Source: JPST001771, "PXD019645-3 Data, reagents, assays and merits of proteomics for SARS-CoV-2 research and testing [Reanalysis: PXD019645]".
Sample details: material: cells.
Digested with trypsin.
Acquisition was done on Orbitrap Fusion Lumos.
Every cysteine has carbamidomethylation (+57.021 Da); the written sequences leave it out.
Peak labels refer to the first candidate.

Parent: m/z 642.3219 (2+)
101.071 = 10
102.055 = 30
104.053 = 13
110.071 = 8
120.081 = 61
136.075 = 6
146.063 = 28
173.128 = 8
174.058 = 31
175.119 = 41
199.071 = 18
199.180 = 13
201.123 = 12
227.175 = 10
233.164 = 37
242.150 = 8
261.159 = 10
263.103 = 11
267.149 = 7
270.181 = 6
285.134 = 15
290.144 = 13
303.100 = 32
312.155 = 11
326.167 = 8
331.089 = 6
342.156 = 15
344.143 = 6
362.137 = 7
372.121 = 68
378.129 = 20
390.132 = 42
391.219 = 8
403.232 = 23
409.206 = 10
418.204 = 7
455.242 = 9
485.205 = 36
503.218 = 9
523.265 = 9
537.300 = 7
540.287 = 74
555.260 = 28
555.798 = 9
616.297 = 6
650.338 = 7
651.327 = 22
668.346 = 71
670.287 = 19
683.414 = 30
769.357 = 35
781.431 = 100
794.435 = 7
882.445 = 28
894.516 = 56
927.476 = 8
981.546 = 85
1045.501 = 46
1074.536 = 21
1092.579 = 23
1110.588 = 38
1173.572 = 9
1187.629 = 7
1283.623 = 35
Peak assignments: y1 +R at 175.119, y2 +D at 290.144, y3 +L at 403.232, y4 +H at 540.287, y5 +Q at 668.346, y6 +L at 781.431, y6^2+ at 391.219, y7 +L at 894.516, y8 +S at 981.546, y9 +E at 1110.588, y9^2+ at 555.798, b1 +(ac)-M at 174.058, b2 +E at 303.100, b3 +S at 390.132, b4 +L at 503.218, b5 +L at 616.297, y4-NH3 at 523.265, y5-H2O at 650.338, y5-NH3^2+ at 326.167, y9-H2O at 1092.579, b3-H2O at 372.121, b4-H2O at 485.205, a1 at 146.063, a3 at 362.137, internal SL-CO at 173.128, internal LL-CO at 199.180, internal SL at 201.123, internal LL at 227.175, internal LQ at 242.150, Imm-Q at 101.071, Imm-E at 102.055, Imm-M at 104.053, Imm-H at 110.071
Top hit: (ac)-MESLLQHLDR
Est. probability: 99%
Other candidates: nothing close
Chemical formula: C54H90N16O18S
Monoisotopic mass: 1282.6340 Da
Mass error: -3.7 ppm
Intensity explained: 63%
Measured neutral mass: 1282.629 Da